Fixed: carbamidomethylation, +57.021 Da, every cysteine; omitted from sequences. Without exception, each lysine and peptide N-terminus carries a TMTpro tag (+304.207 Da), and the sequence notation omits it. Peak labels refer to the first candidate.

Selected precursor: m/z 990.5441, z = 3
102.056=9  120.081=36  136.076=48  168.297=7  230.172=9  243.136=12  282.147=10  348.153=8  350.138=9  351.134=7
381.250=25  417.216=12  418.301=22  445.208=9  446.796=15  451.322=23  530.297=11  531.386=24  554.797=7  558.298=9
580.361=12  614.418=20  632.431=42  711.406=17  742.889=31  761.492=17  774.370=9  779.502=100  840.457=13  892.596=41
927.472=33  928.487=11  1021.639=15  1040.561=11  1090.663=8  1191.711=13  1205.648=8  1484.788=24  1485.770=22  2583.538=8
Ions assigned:
mz,ion
102.056,E immonium
120.081,F immonium
136.076,Y immonium
243.136,internal-LE
282.147,internal-PPS
418.301,b1
445.208,internal-PPSY
451.322,y1
531.386,b2
558.298,internal-PPSYI
580.361,y2
614.418,b3-H2O
632.431,b3
711.406,y3
742.889,y10^2
761.492,b4-H2O
779.502,b4
840.457,y4
892.596,b5
927.472,y5
1021.639,b6
1040.561,y6
1090.663,b7-H2O
1191.711,b8-H2O
1484.788,y10
Possible sequences:
  ILTFLESTYIPPSYISEMEK - 0.99
Formula: C126[13C]14H219N23[15N]4O40S
Calculated monoisotopic mass: 2968.6004 Da
Precursor error: +3.4 ppm
Matched intensity: 78%
Bonds covered: 13 of 19
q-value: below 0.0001

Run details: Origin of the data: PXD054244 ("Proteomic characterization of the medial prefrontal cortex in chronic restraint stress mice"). The sample analysed here came from Mus musculus. Sample conditions: material: medial prefrontal cortex. Proteolytic enzyme: trypsin. Instrument of acquisition: Orbitrap Fusion Lumos.